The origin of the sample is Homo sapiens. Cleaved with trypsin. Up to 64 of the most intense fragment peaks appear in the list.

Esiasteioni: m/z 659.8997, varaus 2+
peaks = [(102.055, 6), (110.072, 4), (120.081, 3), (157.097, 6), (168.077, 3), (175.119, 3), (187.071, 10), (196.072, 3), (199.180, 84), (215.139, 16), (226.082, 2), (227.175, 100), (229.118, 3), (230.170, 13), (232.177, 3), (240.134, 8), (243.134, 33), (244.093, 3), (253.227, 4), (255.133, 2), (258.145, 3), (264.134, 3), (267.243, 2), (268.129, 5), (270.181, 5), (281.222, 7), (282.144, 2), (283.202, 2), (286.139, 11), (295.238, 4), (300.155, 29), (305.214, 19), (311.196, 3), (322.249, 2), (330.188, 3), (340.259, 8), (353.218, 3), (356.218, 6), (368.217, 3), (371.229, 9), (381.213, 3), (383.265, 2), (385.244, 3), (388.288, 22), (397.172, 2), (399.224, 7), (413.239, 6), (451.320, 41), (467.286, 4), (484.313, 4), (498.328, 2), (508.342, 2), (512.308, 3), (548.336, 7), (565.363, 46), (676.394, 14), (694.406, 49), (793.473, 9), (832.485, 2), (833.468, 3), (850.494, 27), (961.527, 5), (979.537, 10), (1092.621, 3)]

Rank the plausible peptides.
LLLEGVENK(tmtpro), probability 0.99

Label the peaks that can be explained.
102.055 -> imm(E) | 157.097 -> internal GV | 187.071 -> internal EG | 199.180 -> a2 | 215.139 -> internal LE-CO | 226.082 -> internal EN-H2O | 227.175 -> b2 | 229.118 -> internal VE | 243.134 -> internal LE | 244.093 -> internal EN | 268.129 -> internal EGV-H2O | 282.144 -> internal LEG-H2O | 286.139 -> internal EGV | 300.155 -> internal LEG | 305.214 -> whole tag | 322.249 -> b3-H2O | 340.259 -> b3 | 356.218 -> internal LLE | 399.224 -> internal LEGV | 413.239 -> internal LLEG | 451.320 -> y1 | 548.336 -> y2-NH3 | 565.363 -> y2 | 676.394 -> y3-H2O | 694.406 -> y3 | 793.473 -> y4 | 832.485 -> y5-H2O | 833.468 -> y5-NH3 | 850.494 -> y5 | 961.527 -> y6-H2O | 979.537 -> y6 | 1092.621 -> y7

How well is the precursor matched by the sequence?
Theory gives m/z 659.8987; the error is then +1.5 ppm.

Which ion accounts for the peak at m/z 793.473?
The peak at m/z 793.473 is the ion y4, which here means the last 4 residues (VENK), charge 1+.

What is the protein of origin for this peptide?
Long-chain-fatty-acid--CoA ligase 1 (ACSL1, P33121), residues 208 to 216.